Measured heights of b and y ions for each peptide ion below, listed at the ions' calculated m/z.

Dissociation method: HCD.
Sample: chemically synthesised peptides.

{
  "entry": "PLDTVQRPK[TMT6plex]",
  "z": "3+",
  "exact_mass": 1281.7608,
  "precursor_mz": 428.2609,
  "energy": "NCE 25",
  "mz_array": [211.144,326.171,376.276,379.248,405.727,428.782,473.328,479.306,536.819,593.361],
  "intensity_array": [9.0,4.0,2.0,3.0,1.0,6.0,5.0,20.0,100.0,67.0],
  "ion": ["b(2)","b(3)","y(1)","y(4)++","b(7)++","y(5)++","y(2)","y(6)++","y(7)++","y(8)++"]
}

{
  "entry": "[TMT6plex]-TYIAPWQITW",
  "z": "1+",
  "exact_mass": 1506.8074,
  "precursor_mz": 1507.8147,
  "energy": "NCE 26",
  "mz_array": [331.218,494.281,547.287,607.365,678.402,775.455,830.420,901.457,961.534,1089.593,1177.604,1202.677,1303.725],
  "intensity_array": [2.0,9.0,2.0,33.0,100.0,4.0,27.0,14.0,18.0,54.0,2.0,67.0,40.0],
  "ion": ["b(1)","b(2)","y(4)","b(3)","b(4)","b(5)","y(6)","y(7)","b(6)","b(7)","y(9)","b(8)","b(9)"]
}

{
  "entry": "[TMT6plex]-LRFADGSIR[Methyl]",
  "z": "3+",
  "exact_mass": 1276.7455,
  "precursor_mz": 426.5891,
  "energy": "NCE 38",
  "mz_array": [189.135,195.129,250.181,302.219,323.716,343.254,359.234,389.251,416.748,445.258,446.272,468.257,488.774,499.355,545.316,561.299,632.336,779.405,832.488,889.509,935.506,976.541],
  "intensity_array": [70.0,1.0,29.0,9.0,3.0,100.0,4.0,10.0,54.0,15.0,100.0,5.0,30.0,1.0,4.0,62.0,22.0,14.0,2.0,5.0,4.0,3.0],
  "ion": ["y(1)","y(3)++","b(2)++","y(2)","b(3)++","b(1)","b(4)++","y(3)","b(5)++","b(6)++","y(4)","y(8)++","b(7)++","b(2)","b(8)++","y(5)","y(6)","y(7)","b(5)","b(6)","y(8)","b(7)"]
}

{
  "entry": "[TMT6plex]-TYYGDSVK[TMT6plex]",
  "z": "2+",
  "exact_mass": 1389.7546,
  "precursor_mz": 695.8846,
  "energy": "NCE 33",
  "mz_array": [331.218,376.276,475.344,494.281,562.376,657.345,677.403,714.366,734.425,829.393,897.488,916.425,1015.493,1060.551],
  "intensity_array": [54.0,56.0,12.0,37.0,100.0,21.0,9.0,8.0,35.0,60.0,22.0,12.0,10.0,21.0],
  "ion": ["b(1)","y(1)","y(2)","b(2)","y(3)","b(3)","y(4)","b(4)","y(5)","b(5)","y(6)","b(6)","b(7)","y(7)"]
}

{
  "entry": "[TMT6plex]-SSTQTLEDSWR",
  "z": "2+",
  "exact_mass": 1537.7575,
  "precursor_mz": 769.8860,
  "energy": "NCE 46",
  "mz_array": [175.119,317.202,361.198,404.234,448.230,505.282,563.257,633.341,692.300,734.388,805.384,847.472,906.432,976.515,1091.542,1222.570],
  "intensity_array": [100.0,31.0,17.0,25.0,82.0,30.0,12.0,45.0,4.0,29.0,4.0,5.0,3.0,3.0,6.0,1.0],
  "ion": ["y(1)","b(1)","y(2)","b(2)","y(3)","b(3)","y(4)","b(4)","y(5)","b(5)","y(6)","b(6)","y(7)","b(7)","b(8)","y(10)"]
}

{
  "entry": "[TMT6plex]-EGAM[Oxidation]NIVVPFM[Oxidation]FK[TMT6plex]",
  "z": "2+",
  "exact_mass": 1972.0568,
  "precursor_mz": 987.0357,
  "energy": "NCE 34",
  "mz_array": [359.213,376.276,416.234,487.271,523.344,634.307,670.380,748.350,861.434,914.501,960.502,1013.569,1059.571,1112.638,1225.722],
  "intensity_array": [42.8,57.1,17.1,40.0,34.3,11.4,8.6,20.0,34.3,100.0,45.7,17.1,54.3,11.4,2.9],
  "ion": ["b(1)","y(1)","b(2)","b(3)","y(2)","b(4)","y(3)","b(5)","b(6)","y(5)","b(7)","y(6)","b(8)","y(7)","y(8)"]
}